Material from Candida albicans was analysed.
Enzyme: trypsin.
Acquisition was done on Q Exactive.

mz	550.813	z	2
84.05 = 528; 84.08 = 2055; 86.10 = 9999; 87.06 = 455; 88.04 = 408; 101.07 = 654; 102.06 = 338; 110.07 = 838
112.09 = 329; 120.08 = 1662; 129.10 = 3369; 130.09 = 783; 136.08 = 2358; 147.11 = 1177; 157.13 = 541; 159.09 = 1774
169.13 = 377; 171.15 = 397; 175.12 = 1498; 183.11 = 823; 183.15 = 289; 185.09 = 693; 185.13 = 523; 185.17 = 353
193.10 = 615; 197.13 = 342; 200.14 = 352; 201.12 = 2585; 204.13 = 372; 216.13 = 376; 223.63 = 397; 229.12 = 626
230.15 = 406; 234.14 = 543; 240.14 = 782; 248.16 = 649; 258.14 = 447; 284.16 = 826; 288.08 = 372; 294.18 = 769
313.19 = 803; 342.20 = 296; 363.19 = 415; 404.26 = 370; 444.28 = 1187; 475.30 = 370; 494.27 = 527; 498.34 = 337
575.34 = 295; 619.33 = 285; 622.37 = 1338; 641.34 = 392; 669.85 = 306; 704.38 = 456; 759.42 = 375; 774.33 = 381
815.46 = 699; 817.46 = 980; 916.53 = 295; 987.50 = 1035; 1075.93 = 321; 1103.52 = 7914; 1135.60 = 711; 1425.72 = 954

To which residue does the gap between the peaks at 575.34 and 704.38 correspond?
The gap comes to 129.04. The residue that fits is glutamate (E), residue mass 129.04.

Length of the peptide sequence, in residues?
It has 10 residues.

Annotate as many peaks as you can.
- E-H2O immonium, 84.05
- K-NH3 immonium, 84.08
- L/I immonium, 86.10
- D immonium, 88.04
- E immonium, 102.06
- y1-H2O+, 129.10
- y1-NH3+, 130.09
- y1+, 147.11
- b2+, 185.09
- y2-H2O+, 230.15
- y2+, 248.16
- b3+, 284.16
- internal-VIE, 342.20
- y3+, 363.19
- y5+, 575.34
- y6+, 704.38
- y7+, 817.46
- y8+, 916.53

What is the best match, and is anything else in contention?
SPVIEVIDTK (prob. 99%)

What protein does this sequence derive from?
glutathione transferase (GTT11, A0A1D8PJR2), residues 56 to 65.

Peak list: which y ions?
y1, y2, y3, y5, y6, y7 and y8.

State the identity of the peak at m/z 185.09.
The peak at m/z 185.09 is assigned to b2+, which represents the first 2 residues (SP), charge 1+.